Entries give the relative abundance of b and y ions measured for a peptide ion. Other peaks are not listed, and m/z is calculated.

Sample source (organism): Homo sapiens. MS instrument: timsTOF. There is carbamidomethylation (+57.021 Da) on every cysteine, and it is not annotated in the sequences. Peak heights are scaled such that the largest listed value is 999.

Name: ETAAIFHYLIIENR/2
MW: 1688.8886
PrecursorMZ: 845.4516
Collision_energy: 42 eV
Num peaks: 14
373.172 768 b4
418.204 384 y3
486.256 584 b5
531.289 999 y4
633.324 530 b6
644.373 254 y5
757.457 230 y6
770.383 377 b7
920.520 983 y7
1057.579 215 y8
1159.615 323 b10
1204.647 330 y9
1272.699 500 b11
1388.769 622 y11

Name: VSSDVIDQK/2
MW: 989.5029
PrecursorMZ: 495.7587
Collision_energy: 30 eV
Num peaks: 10
275.171 261 y2
389.167 513 b4
390.198 558 y3
488.235 230 b5
503.282 490 y4
602.351 653 y5
716.346 220 b7
717.378 369 y6
804.410 999 y7
891.442 540 y8

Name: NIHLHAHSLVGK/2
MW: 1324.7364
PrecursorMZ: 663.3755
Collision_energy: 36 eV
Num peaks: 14
303.203 430 y3
365.193 868 b3
416.287 999 y4
478.277 415 b4
503.319 261 y5
615.336 453 b5
686.373 238 b6
711.415 223 y7
848.474 254 y8
910.464 507 b8
961.558 515 y9
1023.548 546 b9
1098.617 230 y10
1122.617 522 b10

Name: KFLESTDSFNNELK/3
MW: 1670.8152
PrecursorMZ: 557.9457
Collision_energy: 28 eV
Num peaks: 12
276.171 991 b2
503.282 743 y4
518.297 396 b4
534.254 999 y9++
605.329 223 b5
617.325 570 y5
706.377 429 b6
764.394 339 y6
821.404 157 b7
851.426 619 y7
908.436 438 b8
966.453 603 y8

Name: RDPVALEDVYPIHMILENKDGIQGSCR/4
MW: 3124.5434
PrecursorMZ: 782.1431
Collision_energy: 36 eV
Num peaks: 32
272.135 563 b2
326.692 999 b6++
369.188 416 b3
479.203 327 y4
539.294 506 b5
567.770 685 y10++
579.793 659 b10++
607.262 480 y5
632.291 557 y11++
652.378 589 b6
688.833 621 y12++
720.346 160 y6
745.375 295 y13++
777.367 429 y7
810.895 359 y14++
818.911 435 b14++
875.453 384 b15++
879.425 282 y15++
892.394 314 y8
896.447 596 b8
935.967 371 y16++
984.493 692 y17++
995.516 403 b9
996.517 634 b17++
1053.538 506 b18++
1066.025 461 y18++
1117.586 455 b19++
1134.532 58 y10
1158.579 211 b10
1175.099 314 b20++
1203.610 563 b21++
1237.594 391 y21++

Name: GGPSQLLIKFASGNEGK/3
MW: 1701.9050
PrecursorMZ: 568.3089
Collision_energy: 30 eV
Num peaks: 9
469.241 701 y9++
525.783 738 y10++
540.278 589 b6
582.325 440 y11++
600.343 440 b12++
638.867 671 y12++
746.412 999 y14++
1050.558 835 y10
1163.642 708 y11